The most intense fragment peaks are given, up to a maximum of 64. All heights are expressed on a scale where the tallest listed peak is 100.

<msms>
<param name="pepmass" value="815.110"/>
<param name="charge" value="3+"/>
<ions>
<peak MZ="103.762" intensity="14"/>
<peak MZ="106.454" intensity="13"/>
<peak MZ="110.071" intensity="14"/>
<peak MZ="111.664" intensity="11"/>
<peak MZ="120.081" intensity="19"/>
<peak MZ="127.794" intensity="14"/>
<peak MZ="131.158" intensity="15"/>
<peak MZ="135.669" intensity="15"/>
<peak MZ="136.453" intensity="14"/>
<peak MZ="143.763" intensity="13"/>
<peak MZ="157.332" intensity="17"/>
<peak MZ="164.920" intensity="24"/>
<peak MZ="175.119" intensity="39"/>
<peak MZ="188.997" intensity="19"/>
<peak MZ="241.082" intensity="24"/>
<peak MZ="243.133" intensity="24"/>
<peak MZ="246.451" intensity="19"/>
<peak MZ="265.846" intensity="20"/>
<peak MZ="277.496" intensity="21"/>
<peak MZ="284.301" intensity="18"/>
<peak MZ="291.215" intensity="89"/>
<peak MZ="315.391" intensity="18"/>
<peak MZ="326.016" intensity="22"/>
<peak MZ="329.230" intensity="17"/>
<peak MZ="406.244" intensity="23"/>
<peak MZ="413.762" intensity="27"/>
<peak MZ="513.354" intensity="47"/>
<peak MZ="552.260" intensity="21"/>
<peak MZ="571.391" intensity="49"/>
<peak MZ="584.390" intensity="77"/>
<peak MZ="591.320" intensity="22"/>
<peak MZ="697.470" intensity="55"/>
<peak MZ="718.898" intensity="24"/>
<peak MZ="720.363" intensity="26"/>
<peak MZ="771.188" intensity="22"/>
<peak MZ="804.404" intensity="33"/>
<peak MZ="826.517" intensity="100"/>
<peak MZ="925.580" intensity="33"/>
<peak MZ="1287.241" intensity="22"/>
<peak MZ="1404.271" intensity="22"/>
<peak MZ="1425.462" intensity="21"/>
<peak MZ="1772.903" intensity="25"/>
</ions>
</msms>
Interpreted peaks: 291.215 y1 +K(itraq4) | 406.244 y2 +D | 591.320 y4 +NA | 720.363 y5 +E | 329.230 b2 +(itraq4)-IA | 513.354 b4 +IA | 584.390 b5 +A | 697.470 b6 +L | 826.517 b7 +E | 925.580 b8 +V | 243.133 LE internal
Possible peptides:
1. (itraq4)-IAIAALEVLEEENLAENADK(itraq4), probability 0.99
Monoisotopic mass: 2442.3097 Da | Bonds covered: 10 of 19 | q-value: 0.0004 | Protein match: Ornithine aminotransferase, mitochondrial (Oat, P29758) | Location: 332-351 | Taxon: Mus musculus | Observed mass: 2442.308 Da

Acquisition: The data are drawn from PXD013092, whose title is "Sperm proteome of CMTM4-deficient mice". Sample source (organism): Mus musculus. The sample: material: sperm; itraq mix: Cmtm4 knockout and wild type. Cleaved with trypsin. Data acquired on Q Exactive.